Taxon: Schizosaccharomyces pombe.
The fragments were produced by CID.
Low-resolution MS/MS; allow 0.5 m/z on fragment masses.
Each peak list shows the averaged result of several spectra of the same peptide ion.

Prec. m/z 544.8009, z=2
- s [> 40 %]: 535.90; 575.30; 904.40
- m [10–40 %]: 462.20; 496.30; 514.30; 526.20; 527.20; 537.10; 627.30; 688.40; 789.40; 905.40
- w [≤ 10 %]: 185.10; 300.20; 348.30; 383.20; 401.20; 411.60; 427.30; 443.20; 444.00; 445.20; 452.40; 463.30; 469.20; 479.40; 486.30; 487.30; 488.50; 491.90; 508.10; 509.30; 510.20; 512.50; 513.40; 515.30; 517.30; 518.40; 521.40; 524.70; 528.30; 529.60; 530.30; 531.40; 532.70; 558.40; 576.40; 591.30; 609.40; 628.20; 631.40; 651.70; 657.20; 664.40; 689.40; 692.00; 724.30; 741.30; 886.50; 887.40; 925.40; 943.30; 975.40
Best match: LADTLLNSNK
P(correct): 99%
Modifications: none
Share of listed intensity explained: 69%
Residues the ladder does not order: S8-K10
Ions assigned: [(185.10, "b2"), (300.20, "b3"), (348.30, "y3"), (383.20, "b4-H2O"), (401.20, "b4"), (462.20, "y4"), (463.30, "y4 M+1"), (486.30, "a5"), (488.50, "y9++"), (496.30, "b5-H2O"), (514.30, "b5"), (515.30, "b5 M+1"), (535.90, "precursor-H2O++"), (575.30, "y5"), (576.40, "y5 M+1"), (609.40, "b6-H2O"), (627.30, "b6"), (628.20, "b6 M+1"), (688.40, "y6"), (689.40, "y6 M+1"), (724.30, "b7-NH3"), (789.40, "y7"), (886.50, "y8-H2O"), (904.40, "y8"), (905.40, "y8 M+1"), (925.40, "b9-NH3"), (975.40, "y9")]